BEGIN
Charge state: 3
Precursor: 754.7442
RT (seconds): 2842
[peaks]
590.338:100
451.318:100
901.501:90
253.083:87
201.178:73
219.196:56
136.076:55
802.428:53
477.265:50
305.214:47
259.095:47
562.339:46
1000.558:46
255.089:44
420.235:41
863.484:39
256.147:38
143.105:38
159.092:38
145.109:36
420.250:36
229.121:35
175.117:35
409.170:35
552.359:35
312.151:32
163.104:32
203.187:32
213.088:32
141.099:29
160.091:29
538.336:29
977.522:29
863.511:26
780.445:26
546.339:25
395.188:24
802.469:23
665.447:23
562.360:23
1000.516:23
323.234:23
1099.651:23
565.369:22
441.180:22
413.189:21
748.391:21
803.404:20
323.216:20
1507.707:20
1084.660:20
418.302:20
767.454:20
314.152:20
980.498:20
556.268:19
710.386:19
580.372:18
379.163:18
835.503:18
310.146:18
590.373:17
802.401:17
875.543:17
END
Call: [iTRAQ8plex]-DGLPDVVVWNPWEK[iTRAQ8plex], secure, 99%
Elemental formula: C92[13C]14H160N24[15N]2O28
Theoretical neutral mass: 2261.2306 Da
Error: -8.7 ppm
Matched intensity: 31%
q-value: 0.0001
Precursor neutral mass: 2261.211 Da
Order not fixed by the main ion series: P4-D5, P11-E13
Marked peaks: 159.092 W immonium | 305.214 tag ion | 420.235 b1 | 451.318 y1 | 477.265 b2 | 562.360 a3 | 590.338 b3 | 802.428 b5 | 863.484 y4 | 901.501 b6 | 977.522 y5 | 1000.558 b7 | 1099.651 b8

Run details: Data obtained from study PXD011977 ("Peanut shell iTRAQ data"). Sample source (organism): Arachis hypogaea. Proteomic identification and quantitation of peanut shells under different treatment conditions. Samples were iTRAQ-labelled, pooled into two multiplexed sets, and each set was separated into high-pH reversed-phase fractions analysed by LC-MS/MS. Experimental condition: run type: fraction series; material: shell; extract: high-pH reversed-phase peptide fraction; itraq channels: mixed treatment conditions. The sample was digested using trypsin. The instrument in this experiment was TripleTOF 5600.